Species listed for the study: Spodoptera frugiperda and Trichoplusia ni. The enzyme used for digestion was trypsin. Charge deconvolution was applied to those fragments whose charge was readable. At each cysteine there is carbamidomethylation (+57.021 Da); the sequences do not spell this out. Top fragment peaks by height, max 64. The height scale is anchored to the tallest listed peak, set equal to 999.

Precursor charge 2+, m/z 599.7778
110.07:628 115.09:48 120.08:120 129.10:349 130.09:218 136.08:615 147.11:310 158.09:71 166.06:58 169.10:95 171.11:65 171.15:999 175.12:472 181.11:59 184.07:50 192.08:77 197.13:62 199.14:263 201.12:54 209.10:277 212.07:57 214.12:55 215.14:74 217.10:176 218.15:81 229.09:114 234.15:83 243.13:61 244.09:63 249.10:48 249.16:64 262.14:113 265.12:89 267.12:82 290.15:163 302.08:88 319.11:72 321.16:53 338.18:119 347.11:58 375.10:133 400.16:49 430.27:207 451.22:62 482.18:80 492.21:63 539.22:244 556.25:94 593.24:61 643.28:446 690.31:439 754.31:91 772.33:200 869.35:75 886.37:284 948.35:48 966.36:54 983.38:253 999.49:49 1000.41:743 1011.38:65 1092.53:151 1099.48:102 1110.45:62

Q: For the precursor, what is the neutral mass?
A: 1197.541 Da, found by subtracting 1.00728 from the m/z and multiplying the difference by 2.

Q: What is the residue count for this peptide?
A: Number of residues: 9.

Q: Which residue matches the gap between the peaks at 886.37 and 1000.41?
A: They sit 114.04 apart, and that matches asparagine (N) (residue mass 114.04).

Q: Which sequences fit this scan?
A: VVNNESW[Dioxidation]YR
How sure: highly likely

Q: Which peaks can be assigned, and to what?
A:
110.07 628 unknown
115.09 48 unknown
120.08 120 unknown
129.10 349 unknown
130.09 218 unknown
136.08 615 imm. Y
147.11 310 unknown
158.09 71 y1-NH3
166.06 58 unknown
169.10 95 unknown
171.11 65 unknown
171.15 999 a2
175.12 472 y1
181.11 59 unknown
184.07 50 unknown
192.08 77 unknown
197.13 62 unknown
199.14 263 b2
201.12 54 unknown
209.10 277 unknown
212.07 57 unknown
214.12 55 int(VN)
215.14 74 unknown
217.10 176 unknown
218.15 81 unknown
229.09 114 int(NN)
234.15 83 unknown
243.13 61 unknown
244.09 63 int(NE)
249.10 48 unknown
249.16 64 unknown
262.14 113 unknown
265.12 89 unknown
267.12 82 unknown
290.15 163 unknown
302.08 88 unknown
319.11 72 unknown
321.16 53 y2-NH3
338.18 119 y2
347.11 58 unknown
375.10 133 unknown
400.16 49 unknown
430.27 207 unknown
451.22 62 unknown
482.18 80 unknown
492.21 63 unknown
539.22 244 y3-NH3
556.25 94 y3
593.24 61 unknown
643.28 446 y4
690.31 439 unknown
754.31 91 y5-H2O
772.33 200 y5
869.35 75 y6-NH3
886.37 284 y6
948.35 48 unknown
966.36 54 unknown
983.38 253 y7-NH3
999.49 49 unknown
1000.41 743 y7
1011.38 65 unknown
1092.53 151 unknown
1099.48 102 y8
1110.45 62 unknown